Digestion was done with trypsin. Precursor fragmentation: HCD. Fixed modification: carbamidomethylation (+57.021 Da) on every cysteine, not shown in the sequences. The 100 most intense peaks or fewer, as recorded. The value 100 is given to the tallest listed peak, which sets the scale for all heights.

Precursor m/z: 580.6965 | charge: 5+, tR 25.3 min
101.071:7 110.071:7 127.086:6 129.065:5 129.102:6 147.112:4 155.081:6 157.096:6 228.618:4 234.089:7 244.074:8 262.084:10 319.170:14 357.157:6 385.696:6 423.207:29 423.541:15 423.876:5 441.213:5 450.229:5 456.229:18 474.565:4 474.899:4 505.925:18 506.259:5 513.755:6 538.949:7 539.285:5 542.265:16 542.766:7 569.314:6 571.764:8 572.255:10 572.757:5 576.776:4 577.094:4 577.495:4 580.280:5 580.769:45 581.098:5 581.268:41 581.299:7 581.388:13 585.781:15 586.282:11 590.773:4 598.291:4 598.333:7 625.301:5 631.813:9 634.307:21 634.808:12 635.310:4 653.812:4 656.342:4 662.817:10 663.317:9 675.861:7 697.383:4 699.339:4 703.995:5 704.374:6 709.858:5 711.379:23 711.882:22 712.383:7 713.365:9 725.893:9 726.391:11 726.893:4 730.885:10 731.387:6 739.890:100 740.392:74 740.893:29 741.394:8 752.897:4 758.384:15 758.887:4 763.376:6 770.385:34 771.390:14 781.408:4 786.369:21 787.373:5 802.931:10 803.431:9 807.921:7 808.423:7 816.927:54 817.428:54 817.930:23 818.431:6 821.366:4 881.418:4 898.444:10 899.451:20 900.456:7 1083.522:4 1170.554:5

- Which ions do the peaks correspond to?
  m/z 319.170: y3 +SGR
m/z 456.229: y4 +H
m/z 228.618: y4++
m/z 569.314: y5 +I
m/z 656.342: y6 +S
m/z 713.365: y7 +G
m/z 770.385: y8 +G
m/z 385.696: y8++
m/z 898.444: y9 +Q
m/z 513.755: y11++ +GA
m/z 1083.522: y12 +G
m/z 542.265: y12++
m/z 1170.554: y13 +S
m/z 585.781: y13++
m/z 634.307: y14++ +P
m/z 423.207: y14+++
m/z 662.817: y15++ +G
m/z 474.565: y16+++ +P
m/z 726.391: b8
m/z 881.418: y9-NH3
m/z 441.213: y9-NH3++
m/z 576.776: y13-H2O++
m/z 653.812: y15-H2O++
m/z 127.086: int GP-CO
m/z 129.065: int AG
m/z 155.081: int GP
m/z 101.071: Imm-Q
m/z 110.071: Imm-H
m/z 423.541: y14+++ M+1
m/z 423.876: y14+++ M+2
m/z 474.899: y16+++ M+1
m/z 542.766: y12++ M+1
m/z 586.282: y13++ M+1
m/z 634.808: y14++ M+1
m/z 635.310: y14++ M+2
m/z 663.317: y15++ M+1
m/z 771.390: y8 M+1

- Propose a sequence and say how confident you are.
  1. [Acetyl]-AGGTLGRAGAGRGAPEGPGPSGGAQGGSIHSGR: 90%

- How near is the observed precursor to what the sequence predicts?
  m/z calculated: 580.6911. Resulting error: +9.2 ppm.

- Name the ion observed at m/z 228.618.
  The ion y4++ accounts for m/z 228.618: the last 4 residues (HSGR), charge 2+.